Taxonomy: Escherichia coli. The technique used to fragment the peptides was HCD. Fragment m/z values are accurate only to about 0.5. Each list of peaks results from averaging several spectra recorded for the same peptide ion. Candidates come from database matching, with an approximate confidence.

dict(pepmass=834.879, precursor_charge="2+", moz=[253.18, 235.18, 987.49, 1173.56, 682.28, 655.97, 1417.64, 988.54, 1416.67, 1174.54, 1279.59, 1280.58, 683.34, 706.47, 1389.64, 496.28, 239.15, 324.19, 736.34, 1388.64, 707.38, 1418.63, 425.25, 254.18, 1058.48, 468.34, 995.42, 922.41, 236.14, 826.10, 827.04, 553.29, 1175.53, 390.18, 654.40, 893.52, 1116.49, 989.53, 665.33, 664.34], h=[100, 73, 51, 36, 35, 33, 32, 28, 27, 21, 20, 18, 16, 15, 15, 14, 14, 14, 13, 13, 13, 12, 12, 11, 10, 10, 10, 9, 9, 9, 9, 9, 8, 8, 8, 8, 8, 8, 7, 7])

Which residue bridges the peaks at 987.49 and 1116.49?
Measured gap 129.00 versus residue mass 129.04: a match to glutamate (E).

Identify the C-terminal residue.
H = histidine.

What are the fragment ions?
y2 = 253.18, y3 = 390.18, y9 = 987.49, y10 = 1116.49, y11 = 1173.56, y12 2+ = 655.97, y13 2+ = 706.47, b4 = 496.28, b5 = 553.29, b6 = 682.28, b9 = 995.42, b12 = 1279.59, b13 = 1416.67, y2-H2O = 235.18, b6-H2O = 664.34, b6-NH3 = 665.33, a4 = 468.34, a6 = 654.40, a13 = 1388.64, precursor-H2O 2+ = 826.10, b6 isotope = 683.34, y9 isotope = 988.54, y11 isotope = 1174.54, b12 isotope = 1280.58

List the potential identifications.
WATHGEPSEVNAHPH, probability 99%

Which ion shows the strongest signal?
m/z 253.18 is assigned as y2, that is, the last 2 residues (PH), charge 1+.

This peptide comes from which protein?
Glutamine--fructose-6-phosphate aminotransferase [isomerizing] (glmS, P17169), residues 75 to 89.